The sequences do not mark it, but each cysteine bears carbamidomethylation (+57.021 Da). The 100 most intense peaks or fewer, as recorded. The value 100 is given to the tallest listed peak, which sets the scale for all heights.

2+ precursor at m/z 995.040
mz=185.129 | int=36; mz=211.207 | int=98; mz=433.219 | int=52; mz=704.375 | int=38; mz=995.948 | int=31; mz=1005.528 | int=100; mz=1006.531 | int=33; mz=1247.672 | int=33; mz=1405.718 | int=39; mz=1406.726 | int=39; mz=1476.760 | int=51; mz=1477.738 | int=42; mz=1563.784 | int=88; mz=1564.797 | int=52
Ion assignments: [(433.219, "y5"), (704.375, "y8 +TAV"), (1005.528, "y11 +TSL"), (1247.672, "y13 +EI"), (1405.718, "y15 +GT"), (1476.760, "y16 +A"), (1563.784, "y17 +S"), (185.129, "b2 +LA"), (1006.531, "y11 M+1"), (1406.726, "y15 M+1"), (1564.797, "y17 M+1")]
Shortlist:
1. LALQSAGTEITSLTAVGGGSR (90%)
Modified residues: none
Elemental formula: C83H145N25O31
Explained intensity: 77%
Bonds covered: 8 of 20
Organism: Brucella abortus
Neutral mass: 1988.065 Da
Order taken from the database: L1-A2, L3-Q4, G7-T8, E9-I10, T11-L13, T14-V16, G17-R21

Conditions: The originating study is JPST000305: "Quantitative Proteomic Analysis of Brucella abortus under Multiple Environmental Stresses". Taxon: Brucella abortus. Recorded for this sample: strain: 104-M; material: cells. The peptides result from digestion with trypsin. Spectra were acquired on Q Exactive.